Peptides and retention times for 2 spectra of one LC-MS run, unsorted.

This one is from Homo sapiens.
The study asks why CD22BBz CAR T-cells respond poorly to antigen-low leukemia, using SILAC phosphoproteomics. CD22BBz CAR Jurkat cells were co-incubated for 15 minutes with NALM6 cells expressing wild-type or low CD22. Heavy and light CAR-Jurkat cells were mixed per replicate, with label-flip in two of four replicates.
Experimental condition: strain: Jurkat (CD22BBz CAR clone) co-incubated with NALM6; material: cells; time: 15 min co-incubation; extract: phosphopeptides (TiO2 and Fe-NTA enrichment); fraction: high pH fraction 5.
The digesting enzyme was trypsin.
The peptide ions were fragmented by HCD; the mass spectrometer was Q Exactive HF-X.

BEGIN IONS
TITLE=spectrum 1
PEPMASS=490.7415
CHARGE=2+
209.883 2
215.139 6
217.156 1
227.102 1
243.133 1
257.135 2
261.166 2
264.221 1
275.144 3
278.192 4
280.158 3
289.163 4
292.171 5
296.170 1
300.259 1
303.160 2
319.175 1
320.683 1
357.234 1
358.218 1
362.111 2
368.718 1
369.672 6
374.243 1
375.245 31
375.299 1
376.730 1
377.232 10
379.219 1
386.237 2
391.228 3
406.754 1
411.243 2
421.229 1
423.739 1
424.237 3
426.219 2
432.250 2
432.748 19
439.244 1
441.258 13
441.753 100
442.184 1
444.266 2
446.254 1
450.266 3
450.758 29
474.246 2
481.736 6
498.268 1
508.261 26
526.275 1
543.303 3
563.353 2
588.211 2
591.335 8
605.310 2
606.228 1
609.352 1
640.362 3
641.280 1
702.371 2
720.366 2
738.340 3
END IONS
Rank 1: ER(+6.02)FS(+79.97)PPR(+6.02) [0.99]
Fragment assignments: y2-NH3 261.166; b2-NH3 275.144; y2 278.192; b2 292.171; y5-H3PO4++ 296.170; b5-H3PO4++ 303.160; y3-H2O 357.234; y3-NH3 358.218; int. S(+79.97)PP 362.111; y3 375.245; y6-H3PO4++ 377.232; a3 411.243; b3-H2O 421.229; y6++ 426.219; b3 439.244; p-H3PO4++ 441.753; y4-H3PO4 444.266; p-H2O++ 481.736; b4-H3PO4 508.261; y5-H3PO4 591.335; b5-H3PO4 605.310; b6-H3PO4 702.371
Elution time: 24.6 minutes

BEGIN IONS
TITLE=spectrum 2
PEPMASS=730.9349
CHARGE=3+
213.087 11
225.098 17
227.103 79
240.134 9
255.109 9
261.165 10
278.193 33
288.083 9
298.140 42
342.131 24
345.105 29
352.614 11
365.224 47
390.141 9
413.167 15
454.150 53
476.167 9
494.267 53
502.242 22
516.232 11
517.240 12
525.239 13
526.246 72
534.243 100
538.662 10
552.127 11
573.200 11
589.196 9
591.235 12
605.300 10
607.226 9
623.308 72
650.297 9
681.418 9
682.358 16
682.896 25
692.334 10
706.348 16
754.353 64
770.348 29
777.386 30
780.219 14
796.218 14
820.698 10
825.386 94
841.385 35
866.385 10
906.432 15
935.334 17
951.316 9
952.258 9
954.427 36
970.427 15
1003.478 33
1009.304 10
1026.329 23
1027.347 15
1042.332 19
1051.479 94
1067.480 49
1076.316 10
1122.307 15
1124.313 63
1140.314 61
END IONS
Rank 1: HSC(+57.02)S(+79.97)PM(+15.99)GDGDPEAMEESPR(+6.02) [0.90]
Fragment assignments: int. DP 213.087; b2 225.098; int. PE 227.103; y2-NH3 261.165; y2 278.193; int. DGD 288.083; int. PEA 298.140; int. DPE 342.131; int. GDGD 345.105; y3 365.224; int. DPEA 413.167; b4-H3PO4 454.150; y4 494.267; y9-H2O++ 517.240; y9++ 526.246; b4 552.127; int. PM(+15.99)GDGD 589.196; y5-H2O 605.300; y5 623.308; y6 754.353; b6 796.218; y7 825.386; y8 954.427; b10-H3PO4 1042.332; y9 1051.479; b10-CH4SO 1076.316; b10-H2O 1122.307; b10 1140.314
Elution time: 48.5 minutes